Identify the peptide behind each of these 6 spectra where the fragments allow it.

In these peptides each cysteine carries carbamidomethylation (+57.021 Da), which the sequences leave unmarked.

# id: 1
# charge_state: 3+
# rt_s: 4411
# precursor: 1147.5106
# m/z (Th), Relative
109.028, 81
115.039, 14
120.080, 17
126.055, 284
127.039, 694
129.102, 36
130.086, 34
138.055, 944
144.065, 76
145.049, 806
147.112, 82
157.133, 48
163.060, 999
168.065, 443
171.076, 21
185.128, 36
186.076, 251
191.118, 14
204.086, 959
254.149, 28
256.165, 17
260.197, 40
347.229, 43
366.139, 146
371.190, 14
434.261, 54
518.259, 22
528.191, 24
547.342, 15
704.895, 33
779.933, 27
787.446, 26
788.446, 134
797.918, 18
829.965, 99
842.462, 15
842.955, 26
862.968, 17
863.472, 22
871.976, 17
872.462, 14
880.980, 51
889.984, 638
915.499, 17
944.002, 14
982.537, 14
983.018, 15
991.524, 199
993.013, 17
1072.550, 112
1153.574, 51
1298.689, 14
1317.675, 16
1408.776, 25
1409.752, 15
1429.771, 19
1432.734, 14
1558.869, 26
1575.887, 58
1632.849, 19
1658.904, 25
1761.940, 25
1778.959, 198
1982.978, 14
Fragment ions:
147.112: y1 +K
260.197: y2 +I
347.229: y3 +S
434.261: y4 +S
547.342: y5 +L
185.128: b2 +AL
256.165: b3 +A
371.190: b4 +D
518.259: b5 +F
787.446: b7 +IR
915.499: b8 +Q
1429.771: b13
129.102: y1-H2O
130.086: y1-NH3
1298.689: b12-H2O
157.133: a2
138.055: HexNAc fragment oxonium
144.065: HexNAc fragment oxonium
168.065: HexNAc-2H2O oxonium
186.076: HexNAc-H2O oxonium
204.086: HexNAc oxonium
366.139: HexHexNAc oxonium
528.191: Hex2HexNAc oxonium
788.446: Y0 2+
889.984: Y1 2+
991.524: Y2 2+
1072.550: Y3 2+
1153.574: Y4 2+
1575.887: Y0
1778.959: Y1
120.080: Imm-F
Proposed sequence: ALADFIRQN[+1864.6342]LSSIK [90%]

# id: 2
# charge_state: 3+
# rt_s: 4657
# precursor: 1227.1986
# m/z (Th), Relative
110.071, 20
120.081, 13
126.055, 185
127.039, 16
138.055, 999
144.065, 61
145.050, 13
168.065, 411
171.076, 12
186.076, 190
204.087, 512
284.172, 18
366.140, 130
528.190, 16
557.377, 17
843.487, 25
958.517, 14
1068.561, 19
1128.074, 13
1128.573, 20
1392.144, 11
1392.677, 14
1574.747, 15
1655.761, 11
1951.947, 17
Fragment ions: none
Proposed sequence: none found

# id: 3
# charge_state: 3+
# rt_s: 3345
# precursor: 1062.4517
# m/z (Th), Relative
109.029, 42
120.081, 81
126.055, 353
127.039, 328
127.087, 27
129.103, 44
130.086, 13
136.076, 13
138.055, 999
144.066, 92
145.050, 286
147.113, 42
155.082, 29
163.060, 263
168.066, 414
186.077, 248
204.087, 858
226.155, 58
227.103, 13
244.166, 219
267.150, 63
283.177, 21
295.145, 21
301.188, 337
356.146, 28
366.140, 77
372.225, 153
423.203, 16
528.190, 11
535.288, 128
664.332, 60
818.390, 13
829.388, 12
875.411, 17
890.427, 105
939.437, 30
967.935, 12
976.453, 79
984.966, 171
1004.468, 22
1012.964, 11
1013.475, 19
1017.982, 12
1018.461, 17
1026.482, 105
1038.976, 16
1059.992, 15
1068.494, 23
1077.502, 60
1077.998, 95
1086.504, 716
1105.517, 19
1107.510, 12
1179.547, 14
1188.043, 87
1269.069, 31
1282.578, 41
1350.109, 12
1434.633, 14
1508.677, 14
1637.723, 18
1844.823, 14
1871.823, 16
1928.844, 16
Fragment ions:
147.113: y1 +K
244.166: y2 +P
301.188: y3 +G
372.225: y4 +A
535.288: y5 +Y
664.332: y6 +E
890.427: y8 +PE
1004.468: y9 +N
1105.517: y10 +T
295.145: b2 +FF
423.203: b3 +Q
1434.633: b12
129.103: y1-H2O
130.086: y1-NH3
226.155: y2-H2O
283.177: y3-H2O
829.388: y15-NH3 2+
267.150: a2
138.055: HexNAc fragment oxonium
144.066: HexNAc fragment oxonium
168.066: HexNAc-2H2O oxonium
186.077: HexNAc-H2O oxonium
204.087: HexNAc oxonium
366.140: HexHexNAc oxonium
528.190: Hex2HexNAc oxonium
984.966: Y0 2+
1086.504: Y1 2+
1188.043: Y2 2+
1269.069: Y3 2+
1350.109: Y4 2+
127.087: internal GP-CO
155.082: internal GP
227.103: internal PE
356.146: internal PEE
120.081: Imm-F
136.076: Imm-Y
Proposed sequence: FFQNGN[+1216.4229]RTNPEEYAGPK [90%]

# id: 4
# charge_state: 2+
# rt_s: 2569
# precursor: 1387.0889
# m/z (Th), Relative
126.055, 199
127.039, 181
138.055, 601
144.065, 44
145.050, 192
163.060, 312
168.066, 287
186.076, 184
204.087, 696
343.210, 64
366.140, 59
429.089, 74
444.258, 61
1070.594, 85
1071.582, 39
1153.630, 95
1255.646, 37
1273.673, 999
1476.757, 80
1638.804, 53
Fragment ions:
343.210: y3 +PAR
444.258: y4 +T
138.055: HexNAc fragment oxonium
144.065: HexNAc fragment oxonium
168.066: HexNAc-2H2O oxonium
186.076: HexNAc-H2O oxonium
204.087: HexNAc oxonium
366.140: HexHexNAc oxonium
1070.594: Y0
1273.673: Y1
1476.757: Y2
1638.804: Y3
Proposed sequence: ISGVGN[+1702.5813]VTPAR [90%]

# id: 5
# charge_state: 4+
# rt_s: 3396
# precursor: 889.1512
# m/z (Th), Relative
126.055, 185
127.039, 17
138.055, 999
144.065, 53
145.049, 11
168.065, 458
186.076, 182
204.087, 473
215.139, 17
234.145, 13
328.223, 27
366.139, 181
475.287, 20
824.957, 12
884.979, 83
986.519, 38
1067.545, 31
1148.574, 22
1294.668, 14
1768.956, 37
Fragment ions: none
Proposed sequence: none found

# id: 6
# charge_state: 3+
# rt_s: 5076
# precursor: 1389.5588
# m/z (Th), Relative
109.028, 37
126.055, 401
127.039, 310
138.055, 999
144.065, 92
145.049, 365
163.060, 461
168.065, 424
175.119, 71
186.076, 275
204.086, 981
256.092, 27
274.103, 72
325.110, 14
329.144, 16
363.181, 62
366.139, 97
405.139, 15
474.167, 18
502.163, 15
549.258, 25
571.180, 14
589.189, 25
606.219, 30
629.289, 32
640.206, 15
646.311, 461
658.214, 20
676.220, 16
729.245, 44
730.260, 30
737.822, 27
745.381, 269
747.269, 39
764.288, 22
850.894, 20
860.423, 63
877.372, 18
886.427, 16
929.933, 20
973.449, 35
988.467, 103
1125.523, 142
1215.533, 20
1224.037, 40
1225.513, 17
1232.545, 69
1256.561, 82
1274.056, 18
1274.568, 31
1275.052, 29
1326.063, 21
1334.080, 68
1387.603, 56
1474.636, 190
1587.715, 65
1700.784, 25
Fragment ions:
175.119: y1 +R
363.181: y3 +GM
549.258: y4 +W
646.311: y5 +P
745.381: y6 +V
988.467: y8 +QD
1125.523: y9 +H
1256.561: y10 +M
1387.603: y11 +M
1474.636: y12 +S
737.822: y12 2+
1587.715: y13 +I
1700.784: y14 +L
850.894: y14 2+
886.427: y15 2+ +A
929.933: y16 2+ +S
973.449: y17 2+ +S
274.103: b3 +ASD
405.139: b4 +M
606.219: b6 +NS
764.288: b8 +SA
877.372: b9 +L
629.289: y5-NH3
256.092: b3-H2O
502.163: b5-NH3
589.189: b6-NH3
676.220: b7-NH3
747.269: b8-NH3
138.055: HexNAc fragment oxonium
144.065: HexNAc fragment oxonium
168.065: HexNAc-2H2O oxonium
186.076: HexNAc-H2O oxonium
204.086: HexNAc oxonium
366.139: HexHexNAc oxonium
1232.545: Y0 2+
1334.080: Y1 2+
Proposed sequence: ASDMN[+1702.5813]SSALISMMHQDVPWGMR [90%]

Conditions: The sample originates from Mus musculus. The study maps site-specific N-glycoforms across six mouse tissues (kidney, liver, pancreas, spleen, stomach, testis) to compare glycan heterogeneity between tissues. It uses an MS1-based glycopeptide detection method (Glyco-RIDGE). Glycopeptides were desialylated and some were fractionated on reversed-phase (ODS) before LC-MS. Conditions of this sample: material: pancreas. The peptides result from digestion with trypsin. Instrument = LTQ Orbitrap Velos.